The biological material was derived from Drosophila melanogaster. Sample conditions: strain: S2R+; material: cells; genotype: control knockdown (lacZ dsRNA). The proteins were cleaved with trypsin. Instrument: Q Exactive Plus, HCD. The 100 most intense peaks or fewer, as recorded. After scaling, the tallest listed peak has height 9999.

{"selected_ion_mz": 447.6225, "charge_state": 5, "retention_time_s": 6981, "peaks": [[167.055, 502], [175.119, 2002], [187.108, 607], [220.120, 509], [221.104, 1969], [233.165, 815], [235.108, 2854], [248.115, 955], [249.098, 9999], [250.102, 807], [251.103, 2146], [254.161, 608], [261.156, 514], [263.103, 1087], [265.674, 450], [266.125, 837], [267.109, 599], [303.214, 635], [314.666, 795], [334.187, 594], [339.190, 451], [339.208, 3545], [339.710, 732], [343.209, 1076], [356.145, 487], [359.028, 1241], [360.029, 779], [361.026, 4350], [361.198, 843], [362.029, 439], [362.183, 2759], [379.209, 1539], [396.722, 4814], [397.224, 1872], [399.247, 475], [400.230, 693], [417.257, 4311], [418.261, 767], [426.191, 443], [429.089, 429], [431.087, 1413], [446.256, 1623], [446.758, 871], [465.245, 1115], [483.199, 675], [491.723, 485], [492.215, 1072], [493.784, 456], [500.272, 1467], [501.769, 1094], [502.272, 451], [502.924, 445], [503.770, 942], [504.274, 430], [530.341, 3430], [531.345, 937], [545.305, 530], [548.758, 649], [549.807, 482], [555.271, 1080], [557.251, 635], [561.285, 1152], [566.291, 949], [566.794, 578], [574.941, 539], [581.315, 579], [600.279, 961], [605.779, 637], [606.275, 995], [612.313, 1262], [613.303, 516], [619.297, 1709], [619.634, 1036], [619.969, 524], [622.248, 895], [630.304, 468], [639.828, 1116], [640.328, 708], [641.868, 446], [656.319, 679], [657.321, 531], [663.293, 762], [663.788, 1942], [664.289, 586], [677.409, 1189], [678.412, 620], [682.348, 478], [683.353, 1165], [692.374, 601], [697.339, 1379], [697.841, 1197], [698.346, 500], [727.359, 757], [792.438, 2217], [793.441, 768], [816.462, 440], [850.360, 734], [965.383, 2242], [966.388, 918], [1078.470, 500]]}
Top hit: QHIPEEHELDDVDFINKR (confidence 99%)
PTMs: none; Backbone bonds with an ion: 11 of 17; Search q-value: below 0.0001; From protein: SD10334p (unc-45, Q960B1); Location: 607-624; Species: Drosophila melanogaster
Fragment assignments: 175.119 (y1), 235.108 (internal DF-CO), 248.115 (b2-H2O), 249.098 (b2-NH3), 250.102 (b2-NH3+i), 263.103 (internal DF), 265.674 (y4²⁺), 266.125 (b2), 267.109 (internal EH), 303.214 (y2), 339.208 (y5²⁺), 339.710 (y5²⁺+i), 356.145 (internal PEE), 361.198 (b3-H2O), 362.183 (b3-NH3), 379.209 (b3), 396.722 (y6²⁺), 397.224 (y6²⁺+i), 399.247 (y3-H2O), 400.230 (y3-NH3), 417.257 (y3), 418.261 (y3+i), 491.723 (b8-H2O²⁺), 492.215 (b8-NH3²⁺), 503.770 (y8²⁺), 504.274 (y8²⁺+i), 530.341 (y4), 531.345 (y4+i), 548.758 (b9-NH3²⁺), 561.285 (y9²⁺), 605.779 (b10-H2O²⁺), 606.275 (b10-NH3²⁺), 619.297 (y15³⁺), 619.634 (y15³⁺+i), 619.969 (y15³⁺+2i), 622.248 (internal PEEHE), 663.293 (b11-H2O²⁺), 663.788 (b11-NH3²⁺), 664.289 (b11-NH3²⁺+i), 677.409 (y5), 678.412 (y5+i), 682.348 (y11²⁺), 792.438 (y6), 793.441 (y6+i)